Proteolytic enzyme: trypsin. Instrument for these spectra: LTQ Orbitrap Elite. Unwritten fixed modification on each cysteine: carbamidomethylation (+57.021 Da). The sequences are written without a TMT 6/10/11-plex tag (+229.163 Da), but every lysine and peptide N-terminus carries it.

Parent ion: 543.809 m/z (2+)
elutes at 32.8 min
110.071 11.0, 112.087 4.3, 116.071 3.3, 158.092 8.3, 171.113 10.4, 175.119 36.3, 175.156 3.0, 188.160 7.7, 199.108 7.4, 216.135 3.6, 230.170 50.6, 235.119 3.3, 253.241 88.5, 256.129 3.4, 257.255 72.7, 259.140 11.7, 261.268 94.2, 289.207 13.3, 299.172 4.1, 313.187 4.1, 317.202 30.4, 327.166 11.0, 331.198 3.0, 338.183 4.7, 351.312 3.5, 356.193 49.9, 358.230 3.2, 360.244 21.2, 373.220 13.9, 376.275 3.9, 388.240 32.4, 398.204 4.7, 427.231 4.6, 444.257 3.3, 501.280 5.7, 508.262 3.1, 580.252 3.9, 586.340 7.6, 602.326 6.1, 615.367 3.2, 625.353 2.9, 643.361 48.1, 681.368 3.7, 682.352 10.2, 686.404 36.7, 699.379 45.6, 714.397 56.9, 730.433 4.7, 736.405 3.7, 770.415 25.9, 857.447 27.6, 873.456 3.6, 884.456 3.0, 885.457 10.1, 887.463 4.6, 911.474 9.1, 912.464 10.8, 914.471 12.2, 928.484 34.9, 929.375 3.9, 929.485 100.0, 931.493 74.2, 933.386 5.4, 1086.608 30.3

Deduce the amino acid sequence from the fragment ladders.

The precursor is at m/z 543.809, its charge is 2+, and its neutral mass is 1085.603 Da.

y ions read from the C-terminal end; the starting point is water plus a proton (19.018):
y1 175.119: +156.101 = R
y3 373.220: +198.101 = a gap that fits P + T (order open)
y4 444.257: +71.037 = A
y5 501.280: +57.023 = G
y6 602.326: +101.046 = T
y7 699.379: +97.053 = P
y8 770.415: +71.036 = A
The gap from the last y ion to the whole peptide (MH+) is 316.20, which corresponds to S with the terminal +229.16

With a proton (1.007) as the starting point, the b ladder from the N-terminus reads:
b1 317.202: +316.195 = S with the terminal +229.16
b2 388.240: +71.038 = A
b4 586.340: +198.100 = a gap that fits P + T (order open)
b5 643.361: +57.021 = G
b6 714.397: +71.036 = A
Remaining mass between the last b ion and MH+ - H2O: 354.20 = a gap, left open

Together the steps give SAPTGA<gap 198.101>R, with each open stretch written as its mass.

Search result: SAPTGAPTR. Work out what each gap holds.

198.101 = PT (calculated 198.100)
Total: 1085.603 Da calculated, 1085.603 Da from the precursor.

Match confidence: 99%
Peaks accounted for:
- b6, 714.397
- cleaved tag, 230.170
- y3-NH3, 356.193
- b5, 643.361
- y7, 699.379
- a6, 686.404
- y1, 175.119
- b2, 388.240
- b1, 317.202
- precursor, 1086.608
- y8, 770.415
- a2, 360.244
- y3, 373.220
- a1, 289.207
- y2-NH3, 259.140
- internal APTG, 327.166
- y7-NH3, 682.352
- y1-NH3, 158.092
- b4, 586.340
- y6, 602.326
- y5, 501.280
- y4-NH3, 427.231
- imm R-NH3, 112.087
- y7-H2O, 681.368
- internal PTG, 256.129
- y4, 444.257
- a5, 615.367
- b5-H2O, 625.353